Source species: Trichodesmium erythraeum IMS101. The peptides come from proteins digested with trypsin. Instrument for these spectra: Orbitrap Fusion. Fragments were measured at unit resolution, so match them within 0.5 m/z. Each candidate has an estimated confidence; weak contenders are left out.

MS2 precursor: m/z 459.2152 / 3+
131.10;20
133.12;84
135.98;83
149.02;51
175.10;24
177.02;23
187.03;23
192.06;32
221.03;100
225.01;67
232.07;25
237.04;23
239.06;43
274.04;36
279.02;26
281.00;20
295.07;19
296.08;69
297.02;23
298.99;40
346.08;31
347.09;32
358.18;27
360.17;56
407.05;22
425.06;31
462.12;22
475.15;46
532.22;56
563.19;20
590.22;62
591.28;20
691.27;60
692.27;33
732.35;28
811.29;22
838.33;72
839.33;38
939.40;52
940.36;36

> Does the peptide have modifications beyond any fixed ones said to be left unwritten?
Modified: yes (carbamidomethylation on C2).

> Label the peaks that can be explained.
y3 +GRK 360.17
y4 +D 475.15
y5 +D 590.22
y5++ 296.08
y6 +T 691.27
y6++ 346.08
y7 +F 838.33
y8 +T 939.40
b2 +IC[Carbamidomethyl] 274.04
imm(Y) 135.98
y5 isotope 591.28
y6 isotope 692.27
y7 isotope 839.33
y8 isotope 940.36

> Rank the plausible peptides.
IC[Carbamidomethyl]YTFTDDGRK
Confidence: 0.99

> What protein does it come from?
Large ribosomal subunit protein uL24 (rplX, Q110B8), residues 100 to 110.

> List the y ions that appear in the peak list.
y3, y4, y5, y6, y7 and y8.

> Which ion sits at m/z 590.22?
The ion observed at m/z 590.22 is y5. It represents the last 5 residues (DDGRK), charge 1+.

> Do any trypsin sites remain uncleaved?
The peptide has 1, after R10.